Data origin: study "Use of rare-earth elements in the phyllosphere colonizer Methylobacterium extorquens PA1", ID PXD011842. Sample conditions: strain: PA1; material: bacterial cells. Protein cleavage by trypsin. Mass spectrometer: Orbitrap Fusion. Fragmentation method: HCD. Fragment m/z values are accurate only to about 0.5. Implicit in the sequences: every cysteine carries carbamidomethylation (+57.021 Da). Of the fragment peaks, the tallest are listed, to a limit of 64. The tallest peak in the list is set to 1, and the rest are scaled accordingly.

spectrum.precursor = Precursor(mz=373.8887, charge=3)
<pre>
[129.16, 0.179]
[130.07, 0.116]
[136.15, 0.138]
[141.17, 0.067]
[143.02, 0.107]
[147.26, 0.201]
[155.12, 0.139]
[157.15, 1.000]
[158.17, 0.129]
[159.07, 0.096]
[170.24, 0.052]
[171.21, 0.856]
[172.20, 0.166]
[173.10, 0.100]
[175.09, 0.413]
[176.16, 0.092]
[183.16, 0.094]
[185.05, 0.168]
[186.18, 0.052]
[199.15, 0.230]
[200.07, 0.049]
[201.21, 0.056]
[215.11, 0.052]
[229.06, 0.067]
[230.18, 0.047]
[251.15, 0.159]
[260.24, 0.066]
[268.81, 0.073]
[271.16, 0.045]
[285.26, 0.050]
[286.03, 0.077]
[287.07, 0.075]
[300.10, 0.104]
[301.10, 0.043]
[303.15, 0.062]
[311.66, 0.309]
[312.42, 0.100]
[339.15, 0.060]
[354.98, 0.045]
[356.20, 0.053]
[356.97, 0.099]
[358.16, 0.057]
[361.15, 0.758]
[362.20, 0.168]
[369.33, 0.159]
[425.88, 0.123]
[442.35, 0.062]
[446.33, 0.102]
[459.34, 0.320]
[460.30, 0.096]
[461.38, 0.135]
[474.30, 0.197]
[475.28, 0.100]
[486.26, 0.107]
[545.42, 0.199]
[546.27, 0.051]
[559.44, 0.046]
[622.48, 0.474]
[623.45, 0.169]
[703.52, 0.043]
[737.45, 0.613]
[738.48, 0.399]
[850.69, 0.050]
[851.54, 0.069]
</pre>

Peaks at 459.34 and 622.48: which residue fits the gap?
Observed 163.14, residue mass 163.06, matched to tyrosine (Y).

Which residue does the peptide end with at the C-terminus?
R, arginine.

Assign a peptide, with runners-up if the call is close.
VVAIDYGVKR
Probability correct: 99%
Not ruled out: nothing close

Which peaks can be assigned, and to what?
136.15 = immonium Y; 157.15 = y1-H2O+; 171.21 = a2+; 175.09 = y1+; 199.15 = b2+; 285.26 = y2-H2O+; 311.66 = y5++; 369.33 = y6++; 425.88 = y7++; 442.35 = y4-NH3+; 459.34 = y4+; 460.30 = y4+ iso1; 461.38 = y8++; 622.48 = y5+; 623.45 = y5+ iso1; 737.45 = y6+

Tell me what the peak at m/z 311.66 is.
m/z 311.66 is identified as y5++, representing the last 5 residues (YGVKR), charge 2+.

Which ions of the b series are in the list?
b2.